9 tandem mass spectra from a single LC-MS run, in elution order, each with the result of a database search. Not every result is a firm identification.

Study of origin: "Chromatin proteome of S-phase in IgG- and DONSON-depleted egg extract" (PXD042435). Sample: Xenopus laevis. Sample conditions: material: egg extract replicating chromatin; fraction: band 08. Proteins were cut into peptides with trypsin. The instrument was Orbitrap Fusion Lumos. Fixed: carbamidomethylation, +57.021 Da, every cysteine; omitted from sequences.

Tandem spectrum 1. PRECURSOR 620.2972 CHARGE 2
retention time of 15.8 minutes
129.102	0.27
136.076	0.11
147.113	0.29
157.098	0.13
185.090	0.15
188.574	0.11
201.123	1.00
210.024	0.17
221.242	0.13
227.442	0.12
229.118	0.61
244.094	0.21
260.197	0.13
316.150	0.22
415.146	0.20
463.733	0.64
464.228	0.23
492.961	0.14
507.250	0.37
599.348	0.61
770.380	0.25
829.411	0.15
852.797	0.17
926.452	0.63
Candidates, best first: none found

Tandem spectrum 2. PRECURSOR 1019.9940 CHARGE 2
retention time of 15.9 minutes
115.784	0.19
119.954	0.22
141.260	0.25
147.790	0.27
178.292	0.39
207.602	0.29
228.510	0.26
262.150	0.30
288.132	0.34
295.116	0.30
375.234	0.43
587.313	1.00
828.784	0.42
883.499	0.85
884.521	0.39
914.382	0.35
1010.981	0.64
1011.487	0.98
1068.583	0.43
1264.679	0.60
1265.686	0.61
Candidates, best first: {"QDDAGGGSSPVGGAPAKPDISR": 0.90}
PTMs: none | Elemental formula: C83H135N27O33 | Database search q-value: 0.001
Assignments:
262.150 → y2
375.234 → y3
587.313 → y5
883.499 → y8
1068.583 → y11
1010.981 → parent-18(2+)
1011.487 → parent-17(2+)

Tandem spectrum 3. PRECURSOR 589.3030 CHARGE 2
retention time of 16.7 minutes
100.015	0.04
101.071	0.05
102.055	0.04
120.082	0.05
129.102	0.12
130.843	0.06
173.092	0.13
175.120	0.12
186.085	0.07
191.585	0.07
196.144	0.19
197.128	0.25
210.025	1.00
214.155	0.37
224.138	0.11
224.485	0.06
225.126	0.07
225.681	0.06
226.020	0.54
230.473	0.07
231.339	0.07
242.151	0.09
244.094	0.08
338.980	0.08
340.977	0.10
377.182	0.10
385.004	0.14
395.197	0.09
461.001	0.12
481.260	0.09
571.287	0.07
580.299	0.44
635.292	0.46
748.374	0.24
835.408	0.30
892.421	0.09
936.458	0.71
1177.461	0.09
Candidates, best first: {"QLTSLNCSVR": 0.95}
PTMs: only the fixed ones | Elemental formula: C47H84N16O17S | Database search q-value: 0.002
Assignments:
175.120 → y1
635.292 → y5
748.374 → y6
835.408 → y7
936.458 → y8
242.151 → b2
224.138 → b2-18
225.126 → b2-17
101.071 → a1
214.155 → a2
580.299 → parent-18(2+)

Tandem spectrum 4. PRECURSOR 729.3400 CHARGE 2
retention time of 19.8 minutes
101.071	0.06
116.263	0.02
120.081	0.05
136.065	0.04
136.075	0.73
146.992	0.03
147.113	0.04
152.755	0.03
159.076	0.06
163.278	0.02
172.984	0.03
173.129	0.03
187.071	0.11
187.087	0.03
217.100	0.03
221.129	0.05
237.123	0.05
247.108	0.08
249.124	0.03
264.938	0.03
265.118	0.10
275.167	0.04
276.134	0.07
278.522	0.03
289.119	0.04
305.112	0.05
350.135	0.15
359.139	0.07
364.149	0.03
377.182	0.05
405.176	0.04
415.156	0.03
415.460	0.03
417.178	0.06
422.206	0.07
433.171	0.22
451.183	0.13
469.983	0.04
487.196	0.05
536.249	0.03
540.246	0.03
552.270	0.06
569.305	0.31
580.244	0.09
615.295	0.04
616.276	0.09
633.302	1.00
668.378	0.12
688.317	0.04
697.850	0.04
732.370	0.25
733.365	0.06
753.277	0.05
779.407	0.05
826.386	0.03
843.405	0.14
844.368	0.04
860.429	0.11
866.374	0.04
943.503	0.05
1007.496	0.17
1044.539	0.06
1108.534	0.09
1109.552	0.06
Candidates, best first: {"DAYTFQVPNM(+15.99)QK": 0.99}
PTMs: oxidation on M10 | Elemental formula: C64H96N16O21S | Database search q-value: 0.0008
Assignments:
147.113 → y1
422.206 → y3
536.249 → y4
633.302 → y5
732.370 → y6
860.429 → y7
1007.496 → y8
1108.534 → y9
187.071 → b2
350.135 → b3
451.183 → b4
405.176 → y3-17
569.305 → y5-64
616.276 → y5-17
843.405 → y7-17
943.503 → y8-64
1044.539 → y9-64
433.171 → b4-18
580.244 → b5-18
159.076 → a2
221.129 → int TF-28
237.123 → int YT-28
247.108 → int YT-18
249.124 → int TF
265.118 → int YT
276.134 → int FQ
359.139 → int PNM(+15.99)
377.182 → int TFQ
487.196 → int PNM(+15.99)Q
540.246 → int YTFQ
101.071 → immonium Q
120.081 → immonium F
136.075 → immonium Y

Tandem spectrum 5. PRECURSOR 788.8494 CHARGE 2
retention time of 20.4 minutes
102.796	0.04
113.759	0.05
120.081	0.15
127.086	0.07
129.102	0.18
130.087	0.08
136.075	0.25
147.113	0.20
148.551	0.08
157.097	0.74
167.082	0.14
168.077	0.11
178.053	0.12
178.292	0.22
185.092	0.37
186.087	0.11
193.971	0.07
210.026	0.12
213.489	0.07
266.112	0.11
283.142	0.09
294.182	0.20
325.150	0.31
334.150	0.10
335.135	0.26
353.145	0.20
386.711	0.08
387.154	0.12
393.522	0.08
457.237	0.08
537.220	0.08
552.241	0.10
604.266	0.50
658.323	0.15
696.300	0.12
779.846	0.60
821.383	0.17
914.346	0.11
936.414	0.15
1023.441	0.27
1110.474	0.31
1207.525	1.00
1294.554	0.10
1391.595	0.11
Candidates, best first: {"QGPSPSSDYSNYFK": 0.99}
PTMs: none | Elemental formula: C70H97N17O25 | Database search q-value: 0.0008
Assignments:
147.113 → y1
294.182 → y2
457.237 → y3
658.323 → y5
821.383 → y6
936.414 → y7
1023.441 → y8
1110.474 → y9
1207.525 → y10
604.266 → y10(2+)
1294.554 → y11
1391.595 → y12
696.300 → y12(2+)
186.087 → b2
283.142 → b3
129.102 → y1-18
130.087 → y1-17
168.077 → b2-18
266.112 → b3-17
353.145 → b4-17
537.220 → b6-17
779.846 → parent-18(2+)
157.097 → int PS-28
167.082 → int PS-18
185.092 → int PS
387.154 → int PSSD
120.081 → immonium F
136.075 → immonium Y

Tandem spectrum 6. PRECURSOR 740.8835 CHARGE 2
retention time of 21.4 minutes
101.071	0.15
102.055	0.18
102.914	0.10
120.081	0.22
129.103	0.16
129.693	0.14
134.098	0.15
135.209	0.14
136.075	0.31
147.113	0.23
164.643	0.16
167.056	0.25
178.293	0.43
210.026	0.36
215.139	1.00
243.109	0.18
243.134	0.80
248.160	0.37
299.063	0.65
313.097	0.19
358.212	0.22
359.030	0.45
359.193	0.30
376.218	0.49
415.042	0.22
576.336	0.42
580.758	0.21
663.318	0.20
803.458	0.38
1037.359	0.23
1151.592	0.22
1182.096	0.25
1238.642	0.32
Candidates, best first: not identified

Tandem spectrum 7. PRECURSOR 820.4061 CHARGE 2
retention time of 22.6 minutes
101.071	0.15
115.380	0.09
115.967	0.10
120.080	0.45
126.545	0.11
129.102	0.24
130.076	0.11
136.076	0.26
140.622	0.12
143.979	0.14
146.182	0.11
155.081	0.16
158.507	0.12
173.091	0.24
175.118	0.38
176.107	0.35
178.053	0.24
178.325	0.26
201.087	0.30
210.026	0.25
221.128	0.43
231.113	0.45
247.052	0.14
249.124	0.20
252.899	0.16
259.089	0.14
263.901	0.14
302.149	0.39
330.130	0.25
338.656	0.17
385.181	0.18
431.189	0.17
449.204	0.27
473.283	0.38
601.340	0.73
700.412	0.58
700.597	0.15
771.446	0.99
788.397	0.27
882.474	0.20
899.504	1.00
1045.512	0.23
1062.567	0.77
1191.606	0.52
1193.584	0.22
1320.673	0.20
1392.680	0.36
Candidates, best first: {"FTAEEYQAVQNALR": 0.99}
PTMs: none | Elemental formula: C72H110N20O24 | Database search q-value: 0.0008
Assignments:
175.118 → y1
473.283 → y4
601.340 → y5
700.412 → y6
771.446 → y7
899.504 → y8
1062.567 → y9
1191.606 → y10
249.124 → b2
449.204 → b4
882.474 → y8-17
231.113 → b2-18
302.149 → b3-18
431.189 → b4-18
221.128 → a2
155.081 → int TA-18
173.091 → int TA
201.087 → int AE
330.130 → int AEE
101.071 → immonium Q
120.080 → immonium F
136.076 → immonium Y

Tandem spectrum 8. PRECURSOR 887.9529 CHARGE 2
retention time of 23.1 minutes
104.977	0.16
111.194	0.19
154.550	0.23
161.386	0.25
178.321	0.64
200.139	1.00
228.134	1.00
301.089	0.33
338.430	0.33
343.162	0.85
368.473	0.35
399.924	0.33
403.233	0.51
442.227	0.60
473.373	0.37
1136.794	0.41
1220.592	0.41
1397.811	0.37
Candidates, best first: none found

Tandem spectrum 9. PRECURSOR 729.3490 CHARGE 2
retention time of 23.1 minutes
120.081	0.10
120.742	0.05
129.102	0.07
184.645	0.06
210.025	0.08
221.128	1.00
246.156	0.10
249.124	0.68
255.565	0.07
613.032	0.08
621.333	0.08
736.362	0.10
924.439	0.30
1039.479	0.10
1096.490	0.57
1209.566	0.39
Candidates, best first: {"TFLGDSTDVFEAR": 0.99}
PTMs: none | Elemental formula: C64H96N16O23 | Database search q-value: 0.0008
Assignments:
246.156 → y2
621.333 → y5
736.362 → y6
924.439 → y8
1039.479 → y9
1096.490 → y10
1209.566 → y11
249.124 → b2
221.128 → a2
120.081 → immonium F